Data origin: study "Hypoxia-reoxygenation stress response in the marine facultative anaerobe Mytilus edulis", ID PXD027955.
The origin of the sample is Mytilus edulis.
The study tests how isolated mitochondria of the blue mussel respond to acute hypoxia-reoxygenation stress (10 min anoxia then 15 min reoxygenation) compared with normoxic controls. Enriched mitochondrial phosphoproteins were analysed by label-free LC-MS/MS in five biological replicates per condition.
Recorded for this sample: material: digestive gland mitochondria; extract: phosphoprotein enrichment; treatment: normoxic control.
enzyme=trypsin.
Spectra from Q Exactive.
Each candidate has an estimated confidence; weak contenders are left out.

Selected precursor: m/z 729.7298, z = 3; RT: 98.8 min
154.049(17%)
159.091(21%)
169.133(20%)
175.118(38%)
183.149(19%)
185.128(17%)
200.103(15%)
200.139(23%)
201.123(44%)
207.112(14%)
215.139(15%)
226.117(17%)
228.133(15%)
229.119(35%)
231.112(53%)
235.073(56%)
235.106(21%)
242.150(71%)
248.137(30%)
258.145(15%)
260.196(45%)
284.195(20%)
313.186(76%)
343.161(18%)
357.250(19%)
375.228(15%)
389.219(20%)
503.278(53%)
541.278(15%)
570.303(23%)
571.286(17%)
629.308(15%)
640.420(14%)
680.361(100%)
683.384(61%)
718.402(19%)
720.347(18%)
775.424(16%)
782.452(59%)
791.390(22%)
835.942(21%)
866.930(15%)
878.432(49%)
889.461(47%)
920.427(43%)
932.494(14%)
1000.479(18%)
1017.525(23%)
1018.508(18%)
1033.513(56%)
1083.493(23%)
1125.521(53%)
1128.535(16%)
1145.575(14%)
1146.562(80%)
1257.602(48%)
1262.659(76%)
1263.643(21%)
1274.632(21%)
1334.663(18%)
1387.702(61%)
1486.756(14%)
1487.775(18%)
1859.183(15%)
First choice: QFIQALVLQEQNEEEKLK (very high)
Formula: C97H159N25O32
Monoisotopic mass: 2186.1583 Da
Explained intensity: 37%
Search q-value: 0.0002
Residues the ladder does not order: Q1-I3, A5-L6, E13-K16, L17-K18
Fragment annotation: a2 = 248.137, y2 = 260.196, internal ALV = 284.195, internal IQA = 313.186, b3 = 389.219, b5-H2O = 570.303, b5-NH3 = 571.286, y10-NH3++ = 629.308, b6-H2O = 683.384, y6 = 775.424, b7-H2O = 782.452, y14++ = 835.942, y7 = 889.461, y8-NH3 = 1000.479, y8 = 1017.525, y9-H2O = 1128.535, y9 = 1146.562, y10-NH3 = 1257.602, y10 = 1274.632, y11 = 1387.702, y12 = 1486.756